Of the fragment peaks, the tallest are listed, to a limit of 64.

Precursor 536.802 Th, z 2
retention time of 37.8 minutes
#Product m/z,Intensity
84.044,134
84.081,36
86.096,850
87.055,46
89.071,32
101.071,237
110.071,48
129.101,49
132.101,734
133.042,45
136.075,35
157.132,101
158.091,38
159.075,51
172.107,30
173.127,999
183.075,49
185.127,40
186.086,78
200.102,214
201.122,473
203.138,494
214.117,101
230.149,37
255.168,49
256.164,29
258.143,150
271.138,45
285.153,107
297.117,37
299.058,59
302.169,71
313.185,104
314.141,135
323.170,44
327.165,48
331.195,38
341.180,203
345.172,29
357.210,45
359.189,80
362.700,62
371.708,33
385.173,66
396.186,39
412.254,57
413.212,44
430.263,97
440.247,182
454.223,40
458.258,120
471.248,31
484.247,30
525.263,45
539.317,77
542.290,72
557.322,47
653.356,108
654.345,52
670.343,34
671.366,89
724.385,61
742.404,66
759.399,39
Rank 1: SLTGVVNAQAL (confidence 0.99)
Modified residues: none
Bond coverage: 9 of 10
Taxon: Homo sapiens
Residues the ladder does not order: S1-L2
Fragment assignments: 84.04 = imm(Q-NH3), 86.10 = imm(L/I), 87.06 = imm(N), 101.07 = imm(Q), 132.10 = y1+, 158.09 = internal-NA-CO, 159.08 = internal-TG, 172.11 = internal-AQ-CO, 173.13 = a2+, 185.13 = y2-H2O+, 186.09 = internal-NA, 200.10 = internal-AQ, 201.12 = b2+, 203.14 = y2+, 214.12 = internal-VN, 256.16 = internal-GVV, 258.14 = internal-TGV, 271.14 = internal-AQA, 285.15 = internal-VNA, 302.17 = b3+, 313.19 = y3-H2O+, 314.14 = internal-NAQ, 331.20 = y3+, 341.18 = b4-H2O+, 357.21 = internal-TGVV, 359.19 = b4+, 413.21 = internal-VNAQ, 430.26 = a5+, 440.25 = b5-H2O+, 458.26 = b5+, 539.32 = b6-H2O+, 557.32 = b6+, 653.36 = b7-H2O+, 654.35 = b7-NH3+, 671.37 = b7+, 742.40 = b8+

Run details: Organism(s): Homo sapiens. Sample conditions: strain: HepG2; material: cell lysate; genotype: stable expression of FLAG-tagged CAD; treatment: pull-down with bait FLAG-CAD; extract: anti-FLAG M2 affinity purification, on-bead tryptic digest. The proteins underwent trypsin digestion. Fragmentation was carried out by HCD, with Q Exactive as the instrument.